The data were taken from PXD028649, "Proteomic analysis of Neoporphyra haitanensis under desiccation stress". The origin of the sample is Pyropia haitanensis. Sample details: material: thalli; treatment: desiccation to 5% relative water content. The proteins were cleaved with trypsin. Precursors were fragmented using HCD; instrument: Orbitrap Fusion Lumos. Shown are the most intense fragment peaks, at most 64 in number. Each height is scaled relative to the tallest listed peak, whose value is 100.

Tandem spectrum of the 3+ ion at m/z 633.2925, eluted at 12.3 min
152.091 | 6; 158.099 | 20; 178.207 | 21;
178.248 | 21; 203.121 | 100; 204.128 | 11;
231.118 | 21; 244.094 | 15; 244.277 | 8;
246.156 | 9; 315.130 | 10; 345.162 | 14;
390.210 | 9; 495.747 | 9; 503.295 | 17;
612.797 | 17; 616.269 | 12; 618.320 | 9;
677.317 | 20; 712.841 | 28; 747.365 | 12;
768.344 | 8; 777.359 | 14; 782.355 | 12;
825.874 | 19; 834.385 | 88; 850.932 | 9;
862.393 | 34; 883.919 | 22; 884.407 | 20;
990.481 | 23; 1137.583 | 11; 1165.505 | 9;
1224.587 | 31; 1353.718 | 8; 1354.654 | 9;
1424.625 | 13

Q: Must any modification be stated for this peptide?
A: No, none to report.

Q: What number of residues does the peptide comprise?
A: It has 16 residues.

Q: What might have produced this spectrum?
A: MVNEAESFKDEDEKAR, 99%

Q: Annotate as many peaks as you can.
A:
ion	m/z
a2	203.12
b2	231.12
int(NE)	244.09
y2	246.16
int(NEA)	315.13
b3	345.16
y8^2	495.75
y4	503.30
y10^2	612.80
y5	618.32
y11^2	677.32
y12^2	712.84
y6	747.37
y13-H2O^2	768.34
y13^2	777.36
y14-NH3^2	825.87
y14^2	834.39
y7	862.39
y15^2	883.92
y8	990.48
y10	1224.59

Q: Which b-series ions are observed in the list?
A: b2 and b3.

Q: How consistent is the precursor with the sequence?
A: m/z calculated: 633.2914. Resulting error: +1.7 ppm.